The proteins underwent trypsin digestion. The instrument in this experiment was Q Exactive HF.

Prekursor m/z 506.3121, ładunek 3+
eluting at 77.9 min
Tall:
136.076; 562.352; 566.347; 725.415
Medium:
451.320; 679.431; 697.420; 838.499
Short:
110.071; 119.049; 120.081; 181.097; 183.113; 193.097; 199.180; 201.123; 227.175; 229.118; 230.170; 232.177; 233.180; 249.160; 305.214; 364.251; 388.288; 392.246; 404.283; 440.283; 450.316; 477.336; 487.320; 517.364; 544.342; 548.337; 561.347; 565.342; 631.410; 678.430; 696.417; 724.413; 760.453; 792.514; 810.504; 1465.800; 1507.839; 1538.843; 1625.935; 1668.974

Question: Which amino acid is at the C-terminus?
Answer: Lysine, symbol K.

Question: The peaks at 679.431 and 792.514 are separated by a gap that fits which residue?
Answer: Peak-to-peak difference 113.083; matches leucine or isoleucine (L/I), residue mass 113.084.

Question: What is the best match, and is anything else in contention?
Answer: (+42.01)-YK(+304.21)SLLDK(+304.21)
Confidence: 0.99

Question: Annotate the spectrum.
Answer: 725.415 -> b3, 566.347 -> y2, 136.076 -> imm Y, 697.420 -> a3, 451.320 -> y1, 679.431 -> y3, 838.499 -> b4, 305.214 -> tag ion, 810.504 -> a4, 199.180 -> LL-CO internal, 792.514 -> y4, 201.123 -> SL internal, 229.118 -> LD internal, 548.337 -> y2-H2O, 227.175 -> LL internal, 183.113 -> SL-H2O internal

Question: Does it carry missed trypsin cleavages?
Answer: The sequence shows 1: after K2.

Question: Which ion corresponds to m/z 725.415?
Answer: The annotation at m/z 725.415 is b3, which stands for the first 3 residues (YKS), charge 1+.

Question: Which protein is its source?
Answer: Lysine-specific demethylase 3A (Kdm3a, Q63679), residues 2 to 8.